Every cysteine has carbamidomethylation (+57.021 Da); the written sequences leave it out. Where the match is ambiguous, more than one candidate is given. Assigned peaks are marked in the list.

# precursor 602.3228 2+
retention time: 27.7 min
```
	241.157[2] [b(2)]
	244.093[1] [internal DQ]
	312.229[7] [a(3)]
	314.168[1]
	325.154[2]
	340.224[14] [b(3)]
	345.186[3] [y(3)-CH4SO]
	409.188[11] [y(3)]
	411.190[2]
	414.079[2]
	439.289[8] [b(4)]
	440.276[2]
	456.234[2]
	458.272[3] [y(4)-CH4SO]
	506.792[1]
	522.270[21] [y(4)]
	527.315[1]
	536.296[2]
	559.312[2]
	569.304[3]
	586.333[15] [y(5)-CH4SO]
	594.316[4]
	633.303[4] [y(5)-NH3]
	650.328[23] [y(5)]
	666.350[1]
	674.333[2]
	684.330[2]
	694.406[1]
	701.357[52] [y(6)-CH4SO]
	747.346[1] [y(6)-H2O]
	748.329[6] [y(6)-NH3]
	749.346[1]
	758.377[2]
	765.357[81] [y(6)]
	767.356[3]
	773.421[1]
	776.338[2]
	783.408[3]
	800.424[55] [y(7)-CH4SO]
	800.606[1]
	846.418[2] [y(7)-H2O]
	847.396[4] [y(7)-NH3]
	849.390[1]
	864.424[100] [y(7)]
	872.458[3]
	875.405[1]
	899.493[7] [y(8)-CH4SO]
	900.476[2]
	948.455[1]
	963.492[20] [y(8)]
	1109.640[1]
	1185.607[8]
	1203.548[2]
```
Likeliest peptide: (fo)-VLVVDQLSM(ox)R (prob. 90%)
Elemental formula: C51H90N14O17S; Explained intensity: 87%; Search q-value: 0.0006; From protein: Syntaxin-binding protein 1 (Stxbp1, O08599); Taxon: Mus musculus

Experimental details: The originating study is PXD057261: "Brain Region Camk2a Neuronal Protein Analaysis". Organism(s): Mus musculus. Experimental condition: extract: BONCAT-labelled protein enrichment (DBCO beads). Protease used: trypsin. Source instrument: timsTOF Pro.